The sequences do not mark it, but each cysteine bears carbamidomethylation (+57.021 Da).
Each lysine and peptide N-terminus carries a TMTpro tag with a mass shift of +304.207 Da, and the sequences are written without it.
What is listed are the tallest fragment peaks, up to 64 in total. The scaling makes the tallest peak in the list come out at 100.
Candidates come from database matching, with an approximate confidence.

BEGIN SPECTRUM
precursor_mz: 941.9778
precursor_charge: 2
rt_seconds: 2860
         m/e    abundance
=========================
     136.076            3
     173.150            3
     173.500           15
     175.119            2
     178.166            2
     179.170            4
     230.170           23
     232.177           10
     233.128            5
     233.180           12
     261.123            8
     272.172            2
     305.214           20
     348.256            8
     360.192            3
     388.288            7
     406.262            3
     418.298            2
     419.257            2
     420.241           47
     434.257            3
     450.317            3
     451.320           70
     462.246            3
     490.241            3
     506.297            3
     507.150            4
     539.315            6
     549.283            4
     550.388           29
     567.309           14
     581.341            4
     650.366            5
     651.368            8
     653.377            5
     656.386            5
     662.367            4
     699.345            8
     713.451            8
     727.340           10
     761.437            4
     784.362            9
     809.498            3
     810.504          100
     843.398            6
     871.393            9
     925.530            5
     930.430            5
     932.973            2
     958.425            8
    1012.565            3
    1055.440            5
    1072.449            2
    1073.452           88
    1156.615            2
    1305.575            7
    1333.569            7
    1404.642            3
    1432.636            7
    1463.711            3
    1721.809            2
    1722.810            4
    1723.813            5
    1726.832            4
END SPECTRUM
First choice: DFCGSSDPYVK (confidence 99%)
PTMs: only the fixed ones | Formula: C71[13C]14H129N15[15N]4O26S | Calculated monoisotopic mass: 1881.9428 Da | Matched intensity: 74% | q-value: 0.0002 | Protein: Synaptotagmin-6 (Syt6, Q62746) | Residues: 261-271 | Organism: Rattus norvegicus | Neutral mass: 1881.941 Da | Residues the ladder does not order: none
Annotation: immonium Y 136.076, PY-CO internal 233.128, PY internal 261.123, cleaved tag 305.214, PYV internal 360.192, b_1 420.241, y_1 451.320, a_2 539.315, y_2 550.388, b_2 567.309, a_3 699.345, y_3 713.451, b_3 727.340, b_4 784.362, y_4 810.504, a_5 843.398, b_5 871.393, y_5 925.530, a_6 930.430, precursor-H2O²⁺ 932.973, b_6 958.425, y_6 1012.565, b_7-H2O 1055.440, b_7 1073.452, y_8 1156.615, a_9 1305.575, b_9 1333.569, a_10 1404.642, b_10 1432.636, y_10 1463.711

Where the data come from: The sample originates from Rattus norvegicus. Recorded for this sample: material: whole brain. Protease for the digest: trypsin. Recorded with HCD fragmentation (instrument: Orbitrap Fusion).